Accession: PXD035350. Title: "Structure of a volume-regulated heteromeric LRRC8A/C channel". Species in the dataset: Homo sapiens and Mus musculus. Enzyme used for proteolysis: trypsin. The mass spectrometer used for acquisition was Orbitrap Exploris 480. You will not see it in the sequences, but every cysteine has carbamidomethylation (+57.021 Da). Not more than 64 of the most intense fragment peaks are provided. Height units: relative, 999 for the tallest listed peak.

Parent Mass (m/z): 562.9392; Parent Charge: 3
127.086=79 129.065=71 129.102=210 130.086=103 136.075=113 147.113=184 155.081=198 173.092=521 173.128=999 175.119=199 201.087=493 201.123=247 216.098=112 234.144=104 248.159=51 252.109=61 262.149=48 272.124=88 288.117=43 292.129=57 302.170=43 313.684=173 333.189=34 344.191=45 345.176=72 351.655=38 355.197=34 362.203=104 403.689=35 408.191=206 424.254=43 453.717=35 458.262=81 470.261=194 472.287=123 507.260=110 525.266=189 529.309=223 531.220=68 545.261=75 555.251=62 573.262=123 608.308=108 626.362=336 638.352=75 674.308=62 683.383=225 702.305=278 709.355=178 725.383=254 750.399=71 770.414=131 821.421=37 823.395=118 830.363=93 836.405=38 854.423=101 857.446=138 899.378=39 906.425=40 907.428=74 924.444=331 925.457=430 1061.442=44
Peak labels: y1 = 175.12; internal ESA = 288.12; y6^2 = 313.68; y7-H2O^2 = 333.19; b6^2 = 351.66; internal GPSL = 355.20; y4 = 472.29; y5 = 529.31; b5-H2O = 555.25; b5 = 573.26; y6 = 626.36; a6 = 674.31; y7 = 683.38; b6 = 702.31; y8 = 770.41; b7 = 830.36; y9 = 857.45; b8-H2O = 899.38; b10 = 1061.44
Best candidate: ERESAEQSSGPGPSLR
Confidence: almost certain, 99%
Mods: none | Elemental formula: C67H111N23O28 | Calculated monoisotopic mass: 1685.7969 Da | Precursor error: -0.7 ppm | Explained intensity: 26% | Order not shown by the fragments: E1-A5, P13-L15